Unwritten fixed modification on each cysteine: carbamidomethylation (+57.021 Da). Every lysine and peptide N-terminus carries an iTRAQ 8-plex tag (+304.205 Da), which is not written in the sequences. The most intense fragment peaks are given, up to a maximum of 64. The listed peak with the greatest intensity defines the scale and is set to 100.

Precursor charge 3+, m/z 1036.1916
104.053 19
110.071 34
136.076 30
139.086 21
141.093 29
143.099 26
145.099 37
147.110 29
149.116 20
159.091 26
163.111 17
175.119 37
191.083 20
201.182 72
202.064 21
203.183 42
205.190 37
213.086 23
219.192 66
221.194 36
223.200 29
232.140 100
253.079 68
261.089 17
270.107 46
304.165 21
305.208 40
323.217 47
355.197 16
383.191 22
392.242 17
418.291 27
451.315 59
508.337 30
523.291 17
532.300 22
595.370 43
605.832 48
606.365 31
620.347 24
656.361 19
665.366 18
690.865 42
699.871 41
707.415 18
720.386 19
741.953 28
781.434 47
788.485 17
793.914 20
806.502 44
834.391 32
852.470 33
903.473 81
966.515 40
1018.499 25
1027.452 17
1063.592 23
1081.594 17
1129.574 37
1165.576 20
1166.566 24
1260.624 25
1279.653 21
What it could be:
* STITVSSTFTSMEAVMYNAGESGK - 99%
PTMs: only the fixed ones; Precursor mass error: +2.3 ppm; Cleavages seen: 13 of 23; Measured neutral mass: 3105.553 Da; Residues whose order the peaks leave open: T2-I3, S6-T8, F9-V15, G20-E21
Annotation: 104.053 (immonium M), 136.076 (immonium Y), 392.242 (b1), 451.315 (y1), 508.337 (y2), 595.370 (y3), 606.365 (b3), 707.415 (b4), 781.434 (y5), 788.485 (b5-H2O), 806.502 (b5), 834.391 (y21(3+)), 852.470 (y6), 966.515 (y7), 1063.592 (b8-H2O), 1081.594 (b8), 1129.574 (y8), 1260.624 (y9)

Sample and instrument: The sample was taken from Penaeus vannamei. Recorded for this sample: material: hepatopancreas; treatment: white spot syndrome virus infection; time: 12 h post infection. Protease used: trypsin. What were the spectra measured on? Q Exactive HF.